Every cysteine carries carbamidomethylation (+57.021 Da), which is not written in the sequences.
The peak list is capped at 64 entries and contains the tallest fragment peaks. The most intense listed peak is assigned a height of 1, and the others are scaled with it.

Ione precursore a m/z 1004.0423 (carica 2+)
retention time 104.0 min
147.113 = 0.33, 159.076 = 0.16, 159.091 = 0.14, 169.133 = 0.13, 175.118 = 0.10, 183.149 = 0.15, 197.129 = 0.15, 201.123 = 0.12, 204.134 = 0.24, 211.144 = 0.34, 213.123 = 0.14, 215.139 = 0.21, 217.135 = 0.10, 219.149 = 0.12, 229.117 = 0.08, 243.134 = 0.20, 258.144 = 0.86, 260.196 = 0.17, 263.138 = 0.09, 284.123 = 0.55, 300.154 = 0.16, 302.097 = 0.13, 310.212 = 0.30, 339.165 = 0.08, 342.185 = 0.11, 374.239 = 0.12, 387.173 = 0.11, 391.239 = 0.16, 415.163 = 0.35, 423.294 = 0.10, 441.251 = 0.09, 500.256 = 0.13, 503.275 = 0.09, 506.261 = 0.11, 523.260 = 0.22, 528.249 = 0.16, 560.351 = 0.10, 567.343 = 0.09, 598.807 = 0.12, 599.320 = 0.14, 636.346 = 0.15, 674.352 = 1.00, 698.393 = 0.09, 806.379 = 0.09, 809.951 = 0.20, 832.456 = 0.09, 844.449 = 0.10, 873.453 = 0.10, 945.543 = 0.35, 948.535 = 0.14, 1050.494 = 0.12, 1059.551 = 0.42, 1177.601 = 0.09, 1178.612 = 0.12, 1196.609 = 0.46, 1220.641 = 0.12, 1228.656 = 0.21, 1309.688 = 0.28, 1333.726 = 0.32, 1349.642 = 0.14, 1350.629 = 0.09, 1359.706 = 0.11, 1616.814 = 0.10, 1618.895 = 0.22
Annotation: y1 (147.113) | y2 (260.196) | y3 (391.239) | y4 (506.261) | y6 (674.352) | y11 (1059.551) | y12 (1196.609) | y12++ (598.807) | y13 (1309.688) | y16 (1618.895) | y16++ (809.951) | b2 (159.076) | b3 (258.144) | b6 (599.320) | b7 (698.393) | b9 (948.535) | b10++ (503.275) | b13 (1220.641) | b14 (1333.726) | PL-CO internal (183.149) | PL internal (211.144) | PAD internal (284.123) | PLV internal (310.212) | MPL internal (342.185) | PADM internal (415.163) | PLVL internal (423.294) | VMPL internal (441.251) | PADMI internal (528.249) | PLVLH internal (560.351)
Match: TGVMPLVLHGGTGIPADMIK
Confidence: 0.99
Modifications: none; Calculated monoisotopic mass: 2006.0693 Da; Matched intensity: 62%; Bond coverage: 14 of 19; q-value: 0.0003

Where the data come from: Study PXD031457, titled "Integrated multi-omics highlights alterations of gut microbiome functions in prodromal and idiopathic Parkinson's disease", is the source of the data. Sample conditions: organism: human gut metagenome; material: feces. Enzyme used for proteolysis: trypsin. The peptides were measured on Q Exactive HF.